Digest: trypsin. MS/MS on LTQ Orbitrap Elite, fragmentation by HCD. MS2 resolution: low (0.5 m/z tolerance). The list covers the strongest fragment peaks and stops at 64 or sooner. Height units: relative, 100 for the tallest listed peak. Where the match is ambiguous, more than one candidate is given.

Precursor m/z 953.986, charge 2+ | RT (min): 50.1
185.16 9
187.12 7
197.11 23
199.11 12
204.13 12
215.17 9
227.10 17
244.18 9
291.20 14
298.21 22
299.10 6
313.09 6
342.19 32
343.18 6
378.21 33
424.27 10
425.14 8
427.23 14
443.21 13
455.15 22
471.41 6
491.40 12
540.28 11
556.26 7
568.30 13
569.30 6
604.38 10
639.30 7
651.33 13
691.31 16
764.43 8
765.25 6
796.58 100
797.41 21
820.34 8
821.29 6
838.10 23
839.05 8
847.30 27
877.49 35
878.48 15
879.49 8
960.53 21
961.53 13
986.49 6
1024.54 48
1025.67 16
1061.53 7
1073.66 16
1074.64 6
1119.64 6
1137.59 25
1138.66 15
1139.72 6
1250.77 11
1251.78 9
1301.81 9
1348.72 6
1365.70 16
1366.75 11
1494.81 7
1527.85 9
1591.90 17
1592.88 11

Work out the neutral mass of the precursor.
The calculation (m/z − 1.00728) × 2 returns 1905.957 Da.

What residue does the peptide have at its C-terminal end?
Lysine (K)

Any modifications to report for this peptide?
Yes. Modification entry: oxidation on M9.

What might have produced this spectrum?
1. ITTPEDLIM[Oxidation]GESLLSSGK 99%

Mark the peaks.
796.58	y15(2+)
1024.54	y10
877.49	y9
378.21	y4
1137.59	y11
838.10	y16-H2O(2+)
197.11	b2-H2O
298.21	b3-H2O
1591.90	y15
691.31	y7
1025.67	y10 isotope
1365.70	y13
1138.66	y11 isotope
878.48	y9 isotope
291.20	y3
491.40	y5
204.13	y2
1366.75	y13 isotope
1592.88	y15 isotope
1250.77	y12
604.38	y6
215.17	b2
1251.78	y12 isotope
820.34	y8
1494.81	y14
639.30	b6-H2O
1348.72	y13-NH3
1119.64	y11-H2O